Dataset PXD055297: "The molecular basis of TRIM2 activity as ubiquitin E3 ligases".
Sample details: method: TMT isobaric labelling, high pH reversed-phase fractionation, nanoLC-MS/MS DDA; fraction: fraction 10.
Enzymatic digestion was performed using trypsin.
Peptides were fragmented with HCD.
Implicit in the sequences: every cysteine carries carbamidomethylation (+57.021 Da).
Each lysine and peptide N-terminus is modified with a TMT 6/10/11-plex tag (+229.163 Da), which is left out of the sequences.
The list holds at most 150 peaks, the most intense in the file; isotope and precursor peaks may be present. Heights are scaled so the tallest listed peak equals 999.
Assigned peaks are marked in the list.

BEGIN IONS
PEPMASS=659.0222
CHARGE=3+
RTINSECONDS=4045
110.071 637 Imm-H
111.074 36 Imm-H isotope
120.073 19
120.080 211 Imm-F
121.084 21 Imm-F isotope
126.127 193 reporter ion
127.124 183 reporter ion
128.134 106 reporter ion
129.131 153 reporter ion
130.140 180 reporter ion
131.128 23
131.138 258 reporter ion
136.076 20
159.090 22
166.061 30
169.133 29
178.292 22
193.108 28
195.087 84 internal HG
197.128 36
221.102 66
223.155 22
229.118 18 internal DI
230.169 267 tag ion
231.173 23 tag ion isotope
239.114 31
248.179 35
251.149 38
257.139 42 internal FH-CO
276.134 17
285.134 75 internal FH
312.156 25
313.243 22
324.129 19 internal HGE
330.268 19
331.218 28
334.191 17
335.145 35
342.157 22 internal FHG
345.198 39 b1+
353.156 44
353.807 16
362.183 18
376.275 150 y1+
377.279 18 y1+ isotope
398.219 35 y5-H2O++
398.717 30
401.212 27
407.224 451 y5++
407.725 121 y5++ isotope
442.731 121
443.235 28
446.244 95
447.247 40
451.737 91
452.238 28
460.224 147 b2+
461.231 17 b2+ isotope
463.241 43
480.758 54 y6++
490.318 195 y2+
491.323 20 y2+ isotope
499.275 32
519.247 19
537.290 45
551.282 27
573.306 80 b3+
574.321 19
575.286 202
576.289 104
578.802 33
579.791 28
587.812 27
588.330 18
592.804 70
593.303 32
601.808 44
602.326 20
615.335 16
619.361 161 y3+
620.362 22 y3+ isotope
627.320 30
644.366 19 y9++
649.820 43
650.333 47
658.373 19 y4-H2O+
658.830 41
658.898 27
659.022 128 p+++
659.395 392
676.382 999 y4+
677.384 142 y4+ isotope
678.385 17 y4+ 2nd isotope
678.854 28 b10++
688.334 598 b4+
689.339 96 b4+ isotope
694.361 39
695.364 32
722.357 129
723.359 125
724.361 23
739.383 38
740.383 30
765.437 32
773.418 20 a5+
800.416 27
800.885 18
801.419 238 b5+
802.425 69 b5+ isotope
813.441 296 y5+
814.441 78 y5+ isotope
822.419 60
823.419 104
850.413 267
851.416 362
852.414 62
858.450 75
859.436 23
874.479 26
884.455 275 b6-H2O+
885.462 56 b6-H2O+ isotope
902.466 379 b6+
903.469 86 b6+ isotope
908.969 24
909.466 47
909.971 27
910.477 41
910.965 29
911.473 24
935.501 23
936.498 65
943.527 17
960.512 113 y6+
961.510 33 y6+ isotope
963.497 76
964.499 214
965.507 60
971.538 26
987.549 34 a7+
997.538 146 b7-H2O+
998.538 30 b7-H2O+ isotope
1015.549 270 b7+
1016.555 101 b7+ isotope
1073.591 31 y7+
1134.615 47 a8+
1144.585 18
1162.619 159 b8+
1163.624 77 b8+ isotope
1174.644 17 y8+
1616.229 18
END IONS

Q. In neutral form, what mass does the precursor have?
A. 1974.045 Da, which is the difference m/z − 1.00728 multiplied by 3.

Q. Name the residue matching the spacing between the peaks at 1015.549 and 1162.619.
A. The interval measures 147.070 and matches phenylalanine (F), residue mass 147.068.

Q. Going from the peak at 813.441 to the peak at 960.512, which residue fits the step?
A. Peak-to-peak difference 147.071; matches phenylalanine (F), residue mass 147.068.

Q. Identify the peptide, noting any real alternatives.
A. DDIDITLFHGENK
Assignment confidence: confident

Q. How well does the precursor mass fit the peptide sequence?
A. Theory gives m/z 659.0227; the error is then -0.8 ppm.

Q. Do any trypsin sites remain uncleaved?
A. None.